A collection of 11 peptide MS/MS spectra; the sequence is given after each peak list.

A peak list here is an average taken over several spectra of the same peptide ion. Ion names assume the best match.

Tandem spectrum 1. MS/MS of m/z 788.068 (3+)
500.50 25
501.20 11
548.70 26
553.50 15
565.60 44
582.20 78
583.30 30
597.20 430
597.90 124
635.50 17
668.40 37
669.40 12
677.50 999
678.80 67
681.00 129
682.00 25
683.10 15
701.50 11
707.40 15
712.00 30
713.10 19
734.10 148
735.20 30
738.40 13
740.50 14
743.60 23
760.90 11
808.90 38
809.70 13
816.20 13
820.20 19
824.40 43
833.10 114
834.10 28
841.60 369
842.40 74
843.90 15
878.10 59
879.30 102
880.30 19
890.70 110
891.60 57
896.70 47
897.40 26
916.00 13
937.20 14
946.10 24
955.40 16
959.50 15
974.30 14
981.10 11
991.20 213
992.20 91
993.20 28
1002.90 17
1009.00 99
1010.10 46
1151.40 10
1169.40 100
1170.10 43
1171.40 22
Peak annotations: y9++ (548.70); b5 (582.20); b5 isotope (583.30); y10++ (597.20); y11++ (677.50); y12++ (734.10); y14++ (841.60); b8-NH3 (879.30); b8-NH3 isotope (880.30); y15++ (890.70); b10 (1169.40)
Assignment: Q[Gln->pyro-Glu]LLDEVQSIC[Carbamidomethyl]PPHVTIM[Oxidation]QVR
Est. probability: 99%
Cleavages seen: 6 of 19
From protein: UTP--glucose-1-phosphate uridylyltransferase (galU, P0AEP3)
Organism: Escherichia coli

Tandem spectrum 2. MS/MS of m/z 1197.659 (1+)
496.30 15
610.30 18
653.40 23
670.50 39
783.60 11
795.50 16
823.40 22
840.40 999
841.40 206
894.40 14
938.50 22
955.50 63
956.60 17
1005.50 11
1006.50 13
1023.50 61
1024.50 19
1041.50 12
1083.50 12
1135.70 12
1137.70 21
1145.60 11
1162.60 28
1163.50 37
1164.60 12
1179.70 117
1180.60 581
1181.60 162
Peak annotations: y8 (840.40); y8 isotope (841.40); y9 (955.50); y9 isotope (956.60); b10 (1023.50); b10 isotope (1024.50); prec-H2O (1179.70); prec-NH3 (1180.60)
Assignment: NKDGIPAVVER
Est. probability: 99%
Cleavages seen: 3 of 10
From protein: Large ribosomal subunit protein uL2 (rplB, P60422)
Organism: Escherichia coli

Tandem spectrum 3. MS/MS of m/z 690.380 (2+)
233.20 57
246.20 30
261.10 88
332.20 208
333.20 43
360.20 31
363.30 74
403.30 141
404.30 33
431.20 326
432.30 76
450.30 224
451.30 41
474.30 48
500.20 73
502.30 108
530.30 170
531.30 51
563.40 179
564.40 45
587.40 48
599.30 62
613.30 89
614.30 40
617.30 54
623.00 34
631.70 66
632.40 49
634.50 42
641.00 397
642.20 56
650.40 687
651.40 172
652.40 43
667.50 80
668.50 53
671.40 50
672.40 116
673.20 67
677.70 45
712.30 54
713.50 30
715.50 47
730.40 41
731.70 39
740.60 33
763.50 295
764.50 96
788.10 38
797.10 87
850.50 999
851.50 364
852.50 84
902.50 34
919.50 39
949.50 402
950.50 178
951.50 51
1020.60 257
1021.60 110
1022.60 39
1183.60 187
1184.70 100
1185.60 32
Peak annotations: a3 (332.20); b3 (360.20); y3 (363.30); a4 (403.30); b4 (431.20); y4 (450.30); y4 isotope (451.30); a5 (502.30); b5 (530.30); b5 isotope (531.30); y5 (563.40); y5 isotope (564.40); b6-H2O (599.30); b6 (617.30); y6-H2O (632.40); y12++ (641.00); y6 (650.40); y6 isotope (651.40); b7 (730.40); y7 (763.50); y7 isotope (764.50); y8 (850.50); y8 isotope (851.50); y9 (949.50); y9 isotope (950.50); y10 (1020.60); y10 isotope (1021.60); y11 (1183.60); y11 isotope (1184.70)
Assignment: VPYAVSISLSTSR
Est. probability: 99%
Cleavages seen: 10 of 12
From protein: DNA-binding transcriptional repressor YiaJ (yiaJ, P37671)
Organism: Escherichia coli

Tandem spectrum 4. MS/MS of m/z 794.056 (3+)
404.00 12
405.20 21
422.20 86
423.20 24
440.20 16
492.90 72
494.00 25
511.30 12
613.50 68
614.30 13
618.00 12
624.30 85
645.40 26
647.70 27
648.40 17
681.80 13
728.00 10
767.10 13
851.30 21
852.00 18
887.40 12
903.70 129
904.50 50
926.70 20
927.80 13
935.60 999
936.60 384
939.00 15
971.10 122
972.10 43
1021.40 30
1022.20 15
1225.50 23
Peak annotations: b4-H2O (422.20); y9++ (613.50); y15+++ (624.30); y16+++ (647.70); y13++ (851.30); y15++ (935.60); y16++ (971.10); y9 (1225.50)
Assignment: Q[Gln->pyro-Glu]NLTAPATM[Oxidation]IDWRPVVHEM[Oxidation]R
Est. probability: 90%
Cleavages seen: 4 of 19
From protein: Xaa-Pro aminopeptidase (pepP, P15034)
Organism: Escherichia coli

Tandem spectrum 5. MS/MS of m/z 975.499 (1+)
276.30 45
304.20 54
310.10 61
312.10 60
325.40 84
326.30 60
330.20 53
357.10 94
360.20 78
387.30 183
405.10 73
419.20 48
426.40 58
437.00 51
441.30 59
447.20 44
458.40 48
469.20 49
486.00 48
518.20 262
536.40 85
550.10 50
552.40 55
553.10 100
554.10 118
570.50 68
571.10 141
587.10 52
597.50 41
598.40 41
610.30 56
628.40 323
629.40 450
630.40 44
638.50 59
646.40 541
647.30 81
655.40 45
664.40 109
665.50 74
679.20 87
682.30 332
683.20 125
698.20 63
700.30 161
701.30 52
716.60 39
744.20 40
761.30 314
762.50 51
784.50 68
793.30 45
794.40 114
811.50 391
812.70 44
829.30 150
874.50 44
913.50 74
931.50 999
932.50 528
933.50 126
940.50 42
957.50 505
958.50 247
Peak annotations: y4 (518.20); b5-H2O (553.10); b5 (571.10); y5 (646.40); y5 isotope (647.30); b6-H2O (682.30); b6-H2O isotope (683.20); b6 (700.30); b6 isotope (701.30); y6 (761.30); b7 (829.30); prec-H2O (957.50)
Assignment: TLDQLEEK
Est. probability: 99%
Cleavages seen: 6 of 7
From protein: Transcriptional regulator SlyA (slyA, P0A8W2)
Organism: Escherichia coli

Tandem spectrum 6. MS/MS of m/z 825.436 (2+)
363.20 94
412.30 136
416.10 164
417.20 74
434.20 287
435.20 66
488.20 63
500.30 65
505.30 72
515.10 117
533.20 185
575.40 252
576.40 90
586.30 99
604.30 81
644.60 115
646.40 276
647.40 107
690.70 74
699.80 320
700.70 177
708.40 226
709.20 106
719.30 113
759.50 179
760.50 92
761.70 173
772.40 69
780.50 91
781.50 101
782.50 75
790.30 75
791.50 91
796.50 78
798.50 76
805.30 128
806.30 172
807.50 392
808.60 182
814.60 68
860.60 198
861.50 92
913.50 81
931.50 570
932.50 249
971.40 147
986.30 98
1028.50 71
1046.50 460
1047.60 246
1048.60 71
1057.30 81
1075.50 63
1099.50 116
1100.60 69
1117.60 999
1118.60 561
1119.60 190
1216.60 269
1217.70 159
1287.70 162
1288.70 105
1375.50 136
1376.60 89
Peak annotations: b3 (363.20); y3 (412.30); b4-H2O (416.10); b4 (434.20); b4 isotope (435.20); a5 (505.30); b5 (533.20); y4 (575.40); b6-H2O (586.30); b6 (604.30); y12++ (644.60); y5 (646.40); y5 isotope (647.40); y13++ (708.40); b7 (719.30); y6 (759.50); y6 isotope (760.50); b8-H2O (772.40); b8 (790.30); y7 (860.60); y7 isotope (861.50); y8-H2O (913.50); y8 (931.50); y8 isotope (932.50); y9-H2O (1028.50); y9 (1046.50); y9 isotope (1047.60); b11 (1075.50); y10-H2O (1099.50); y10 (1117.60); y10 isotope (1118.60); y11 (1216.60); y11 isotope (1217.70); y12 (1287.70); y12 isotope (1288.70); b13 (1375.50); b13 isotope (1376.60)
Assignment: SFQAVADATLAYHKK
Est. probability: 99%
Cleavages seen: 12 of 14
From protein: ADP-L-glycero-D-manno-heptose-6-epimerase (hldD, P67910)
Organism: Escherichia coli

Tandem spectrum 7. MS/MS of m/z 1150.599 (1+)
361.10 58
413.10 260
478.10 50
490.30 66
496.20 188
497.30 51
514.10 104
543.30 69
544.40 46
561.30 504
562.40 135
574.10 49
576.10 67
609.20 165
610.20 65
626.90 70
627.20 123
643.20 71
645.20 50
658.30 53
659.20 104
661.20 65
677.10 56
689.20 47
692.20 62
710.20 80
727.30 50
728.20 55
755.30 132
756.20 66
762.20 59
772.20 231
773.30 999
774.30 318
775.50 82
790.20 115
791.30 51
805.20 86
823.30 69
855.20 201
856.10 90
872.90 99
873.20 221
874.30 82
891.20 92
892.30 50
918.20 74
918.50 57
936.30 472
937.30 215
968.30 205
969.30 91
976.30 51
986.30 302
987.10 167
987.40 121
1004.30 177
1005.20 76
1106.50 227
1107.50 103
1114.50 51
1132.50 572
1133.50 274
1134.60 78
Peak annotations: y5 (561.30); y5 isotope (562.40); b6-H2O (643.20); y6-NH3 (659.20); y7-H2O (755.30); y7-H2O isotope (756.20); b7-H2O (772.20); y7 (773.30); y7 isotope (774.30); b7 (790.20); b7 isotope (791.30); b8-H2O (873.20); b8-H2O isotope (874.30); b8 (891.20); b8 isotope (892.30); y8 (936.30); y8 isotope (937.30); b9-H2O (986.30); b9 (1004.30); b9 isotope (1005.20); prec-H2O (1132.50)
Assignment: TLYPDAETIK
Est. probability: 99%
Cleavages seen: 6 of 9
From protein: Spermidine/putrescine-binding periplasmic protein (potD, P0AFK9)
Organism: Escherichia coli

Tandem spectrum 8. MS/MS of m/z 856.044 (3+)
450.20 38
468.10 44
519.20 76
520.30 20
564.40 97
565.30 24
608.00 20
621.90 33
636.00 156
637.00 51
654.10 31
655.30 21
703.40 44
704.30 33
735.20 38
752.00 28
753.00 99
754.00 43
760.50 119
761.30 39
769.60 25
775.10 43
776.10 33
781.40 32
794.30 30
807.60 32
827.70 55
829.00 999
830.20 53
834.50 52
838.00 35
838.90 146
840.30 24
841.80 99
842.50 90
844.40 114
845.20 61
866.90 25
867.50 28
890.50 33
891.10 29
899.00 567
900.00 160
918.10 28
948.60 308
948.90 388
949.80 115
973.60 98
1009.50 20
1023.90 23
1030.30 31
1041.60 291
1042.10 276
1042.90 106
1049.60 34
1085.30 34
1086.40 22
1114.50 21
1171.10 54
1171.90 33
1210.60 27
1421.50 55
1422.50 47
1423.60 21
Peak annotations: y5 (519.20); y5 isotope (520.30); y9++ (564.40); y10++ (621.90); y11++ (703.40); y12++ (760.50); y7 (794.30); y13++ (841.80); y14++ (899.00); y15++ (948.90); y16++ (1041.60); y19++ (1171.10)
Assignment: QPDGSWVNYNYDWM[Oxidation]FKPGAM[Oxidation]K
Est. probability: 99%
Cleavages seen: 11 of 20
From protein: Glycerophosphodiester phosphodiesterase, periplasmic (glpQ, P09394)
Organism: Escherichia coli

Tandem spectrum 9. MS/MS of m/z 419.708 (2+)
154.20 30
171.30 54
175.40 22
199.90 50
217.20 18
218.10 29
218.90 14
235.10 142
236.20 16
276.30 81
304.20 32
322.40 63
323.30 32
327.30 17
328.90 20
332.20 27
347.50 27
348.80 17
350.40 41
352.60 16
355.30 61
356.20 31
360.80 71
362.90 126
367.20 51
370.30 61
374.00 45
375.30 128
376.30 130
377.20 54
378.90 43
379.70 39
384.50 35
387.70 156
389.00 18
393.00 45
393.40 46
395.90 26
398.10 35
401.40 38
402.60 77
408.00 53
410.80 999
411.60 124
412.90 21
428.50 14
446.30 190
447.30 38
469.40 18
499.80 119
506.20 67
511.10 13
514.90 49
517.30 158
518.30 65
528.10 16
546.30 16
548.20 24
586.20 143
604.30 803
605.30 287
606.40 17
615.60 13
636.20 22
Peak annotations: b2 (235.10); y2 (276.30); b3-H2O (304.20); y7++ (376.30); prec-H2O++ (410.80); y4 (446.30); y4 isotope (447.30); y5 (517.30); y5 isotope (518.30); y6 (604.30); y6 isotope (605.30)
Assignment: SM[Oxidation]SAGLTR
Est. probability: 99%
Cleavages seen: 5 of 7
From protein: AMP nucleosidase (amn, P0AE12)
Organism: Escherichia coli

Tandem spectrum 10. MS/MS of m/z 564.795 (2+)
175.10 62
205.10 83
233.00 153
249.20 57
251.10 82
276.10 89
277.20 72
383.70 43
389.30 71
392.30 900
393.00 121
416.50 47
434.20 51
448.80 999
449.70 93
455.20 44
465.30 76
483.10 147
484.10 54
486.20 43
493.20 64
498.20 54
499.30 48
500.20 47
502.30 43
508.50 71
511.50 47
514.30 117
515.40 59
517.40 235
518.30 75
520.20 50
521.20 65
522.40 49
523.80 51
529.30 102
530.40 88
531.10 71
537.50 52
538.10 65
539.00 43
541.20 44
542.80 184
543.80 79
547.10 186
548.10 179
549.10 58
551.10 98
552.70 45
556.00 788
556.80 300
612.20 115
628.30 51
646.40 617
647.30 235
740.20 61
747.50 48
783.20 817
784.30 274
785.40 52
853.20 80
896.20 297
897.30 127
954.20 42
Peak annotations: y1 (175.10); a2 (205.10); b2 (233.00); y2 (276.10); y3 (389.30); y6++ (392.30); y7++ (448.80); a4 (455.20); b4 (483.10); b4 isotope (484.10); y8++ (514.30); y4 (517.40); y4 isotope (518.30); prec-H2O++ (556.00); b5 (612.20); y5-H2O (628.30); y5 (646.40); y5 isotope (647.30); b6 (740.20); y6 (783.20); y6 isotope (784.30); b7 (853.20); y7 (896.20); y7 isotope (897.30)
Assignment: TMIHEQITR
Est. probability: 99%
Cleavages seen: 8 of 8
From protein: Citrate synthase (gltA, P0ABH7)
Organism: Escherichia coli

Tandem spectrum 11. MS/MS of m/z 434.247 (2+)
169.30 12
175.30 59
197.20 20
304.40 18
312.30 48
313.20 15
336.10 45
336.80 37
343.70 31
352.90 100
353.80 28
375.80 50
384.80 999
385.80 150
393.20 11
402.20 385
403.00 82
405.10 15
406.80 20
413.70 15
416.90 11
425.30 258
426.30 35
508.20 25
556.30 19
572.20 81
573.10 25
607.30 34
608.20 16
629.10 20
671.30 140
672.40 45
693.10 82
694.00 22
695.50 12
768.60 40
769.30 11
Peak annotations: y1 (175.30); b2 (197.20); y2 (312.30); y6++ (384.80); y4 (572.20); y4 isotope (573.10); y5 (671.30); y5 isotope (672.40); y6 (768.60)
Assignment: VPVM[Oxidation]IHR
Est. probability: 99%
Cleavages seen: 5 of 6
From protein: Threonine--tRNA ligase (thrS, P0A8M3)
Organism: Escherichia coli

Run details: The sample under study is from Escherichia coli. Peptides were fragmented with CID. Fragments were measured at unit resolution, so match them within 0.5 m/z.